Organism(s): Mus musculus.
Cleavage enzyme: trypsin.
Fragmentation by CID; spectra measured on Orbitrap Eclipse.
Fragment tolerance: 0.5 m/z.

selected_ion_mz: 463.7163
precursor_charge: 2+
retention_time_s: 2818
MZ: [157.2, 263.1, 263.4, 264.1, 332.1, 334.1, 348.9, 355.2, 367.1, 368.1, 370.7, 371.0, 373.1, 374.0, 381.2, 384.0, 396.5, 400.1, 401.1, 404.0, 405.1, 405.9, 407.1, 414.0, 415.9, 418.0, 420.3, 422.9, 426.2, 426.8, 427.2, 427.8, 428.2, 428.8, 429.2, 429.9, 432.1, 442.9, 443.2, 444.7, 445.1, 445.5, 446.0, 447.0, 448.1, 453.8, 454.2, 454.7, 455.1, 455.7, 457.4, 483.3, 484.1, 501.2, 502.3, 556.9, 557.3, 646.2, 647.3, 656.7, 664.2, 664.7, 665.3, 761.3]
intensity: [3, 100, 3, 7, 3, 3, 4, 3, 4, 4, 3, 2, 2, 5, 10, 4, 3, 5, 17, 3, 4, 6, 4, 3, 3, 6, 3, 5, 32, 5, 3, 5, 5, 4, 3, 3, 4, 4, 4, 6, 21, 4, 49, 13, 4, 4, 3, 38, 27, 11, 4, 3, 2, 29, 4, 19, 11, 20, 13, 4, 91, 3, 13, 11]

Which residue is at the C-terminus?
That is phenylalanine (F).

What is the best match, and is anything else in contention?
* LGDNTYPF | 0.98

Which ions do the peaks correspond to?
263.1 is y2 | 400.1 is b4 | 426.2 is y3 | 454.7 is p-H2O^2 | 501.2 is b5 | 502.3 is b5 iso1 | 646.2 is b6-H2O | 664.2 is b6 | 761.3 is b7

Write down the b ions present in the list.
b4, b5, b6 and b7.

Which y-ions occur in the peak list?
y2 and y3.

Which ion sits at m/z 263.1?
The peak at m/z 263.1 belongs to y2, i.e. the last 2 residues (PF), charge 1+.